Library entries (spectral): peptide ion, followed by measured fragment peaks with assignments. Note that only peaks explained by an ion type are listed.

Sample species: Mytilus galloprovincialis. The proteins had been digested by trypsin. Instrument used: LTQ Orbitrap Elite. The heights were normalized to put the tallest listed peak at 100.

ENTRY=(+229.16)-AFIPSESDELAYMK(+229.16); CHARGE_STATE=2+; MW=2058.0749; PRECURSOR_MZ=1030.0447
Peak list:
120.081	4 Imm-F
136.076	4 Imm-Y
167.082	3 int. PS-H2O
185.092	2 int. PS
203.067	2 int. SD
230.170	69 cleaved tag
273.213	24 a1
296.125	5 int. PSE-H2O
301.207	74 b1
314.135	3 int. PSE
332.110	3 int. ESD
376.275	15 y1
401.167	4 int. PSES
420.281	33 a2
448.275	100 b2
507.316	14 y2
516.195	8 int. PSESD
533.365	18 a3
561.360	36 b3
645.234	7 int. PSESDE
670.380	17 y3
741.413	13 y4
745.439	2 b5
854.497	5 y5
874.481	3 b6
1205.573	5 b9
1296.629	2 y9-H2O
1498.719	7 y11
Confidence in the match: secure

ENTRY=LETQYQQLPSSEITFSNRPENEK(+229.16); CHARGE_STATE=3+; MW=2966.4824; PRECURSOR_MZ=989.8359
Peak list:
101.070	16 Imm-Q
136.076	21 Imm-Y
215.139	30 a2
230.170	30 cleaved tag
243.134	52 b2
254.113	11 int. PSS-H2O
272.124	6 int. PSS
323.135	6 int. PEN-H2O
326.171	13 b3-H2O
341.144	12 int. PEN
344.182	8 b3
359.156	5 int. ETQ
375.166	5 int. TQY-H2O
376.276	15 y1
393.177	13 int. TQY
401.167	21 int. PSSE
420.187	13 int. QYQ
454.230	8 b4-H2O
472.238	5 b4
505.318	6 y2
514.252	6 int. PSSEI
615.299	7 int. PSSEIT
619.362	11 y3
635.304	4 b5
725.878	3 y10^2
845.457	38 y5
890.456	4 y13^2
984.526	5 y6-NH3
1039.035	7 y16^2
1185.601	7 y8-NH3
1202.625	4 y8
1332.665	6 y9-NH3
1349.690	6 y9
1433.712	6 y10-NH3
1450.752	16 y10
1563.834	11 y11
1692.855	4 y12
1866.928	8 y14
1945.965	9 y15-H2O
1963.998	100 y15
2077.071	3 y16
Confidence in the match: secure

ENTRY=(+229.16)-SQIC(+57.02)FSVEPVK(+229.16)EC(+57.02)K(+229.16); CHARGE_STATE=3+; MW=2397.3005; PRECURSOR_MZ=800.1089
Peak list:
101.071	3 Imm-Q
120.081	9 Imm-F
133.043	8 Imm-C(cam)
230.170	100 cleaved tag
289.208	7 a1
317.202	21 b1
376.276	11 y1
377.128	6 int. C(+57.02)FS-H2O
395.138	5 int. C(+57.02)FS
417.267	14 a2
427.250	4 b2-H2O
530.350	16 a3
536.306	16 y2
554.385	3 int. PVK(+229.16)
558.345	28 b3
647.337	2 y3-H2O
665.349	15 y3
674.383	2 y7^2
683.424	2 int. EPVK(+229.16)
690.380	9 a4
718.375	25 b4
837.448	5 a5
865.439	14 b5
867.483	4 b11^2
934.464	7 b6-H2O
935.453	2 b6-NH3
952.476	30 b6
1022.605	7 y4
1051.542	12 b7
1152.594	2 a8
1180.587	19 b8
1218.726	36 y6
1347.767	4 y7
1376.694	4 b10
Confidence in the match: secure